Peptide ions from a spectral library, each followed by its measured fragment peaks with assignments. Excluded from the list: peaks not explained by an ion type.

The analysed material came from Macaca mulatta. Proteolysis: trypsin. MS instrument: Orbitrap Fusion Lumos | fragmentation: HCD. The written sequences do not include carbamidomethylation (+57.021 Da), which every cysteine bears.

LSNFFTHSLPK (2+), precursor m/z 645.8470
* (120.08 : 34) "imm F"
* (129.10 : 16) "y1-H2O"
* (147.11 : 19) "y1"
* (173.13 : 17) "a2"
* (202.08 : 15) "int(SN)"
* (244.17 : 100) "y2"
* (315.17 : 19) "b3"
* (444.28 : 17) "y4"
* (545.78 : 23) "y9++"
* (581.34 : 21) "y5"
* (589.31 : 34) "y10++"
* (637.34 : 23) "parent-NH3++"
* (682.39 : 41) "y6"
* (829.45 : 68) "y7"
* (976.53 : 24) "y8"
* (1090.57 : 29) "y9"
* (1177.59 : 20) "y10"
Confidence: almost certain, 99%

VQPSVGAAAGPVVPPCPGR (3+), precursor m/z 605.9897
* (169.13 : 8) "int(PV-CO)"
* (197.13 : 7) "int(PV)"
* (211.11 : 7) "b2-NH3"
* (228.13 : 20) "b2"
* (293.64 : 6) "y5++"
* (342.17 : 35) "y6++"
* (412.22 : 4) "b4"
* (483.26 : 4) "int(PSVGAA)"
* (511.29 : 4) "b5"
* (586.28 : 13) "y5"
* (639.35 : 5) "b7"
* (683.33 : 100) "y6"
* (710.39 : 4) "b8"
* (781.42 : 4) "b9"
* (782.40 : 16) "y7"
* (838.44 : 9) "b10"
* (978.52 : 11) "y9"
* (1035.54 : 12) "y10"
* (1106.58 : 4) "y11"
Confidence: almost certain, 99%

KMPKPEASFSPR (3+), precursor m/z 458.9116
* (175.12 : 3) "y1"
* (199.11 : 3) "int(PE-CO)"
* (226.15 : 39) "int(PK)"
* (227.10 : 6) "int(PE)"
* (243.12 : 4) "b2-NH3"
* (255.15 : 4) "y2-NH3"
* (260.14 : 4) "b2"
* (272.17 : 3) "y2"
* (357.20 : 6) "b3"
* (359.20 : 12) "y3"
* (445.72 : 22) "y8++"
* (453.24 : 11) "parent-NH3+++"
* (506.27 : 10) "y4"
* (509.77 : 11) "y9++"
* (558.30 : 17) "y10++"
* (593.30 : 19) "y5"
* (623.82 : 10) "y11++"
* (664.34 : 20) "y6"
* (793.38 : 9) "y7"
* (890.44 : 100) "y8"
Confidence: almost certain, 99%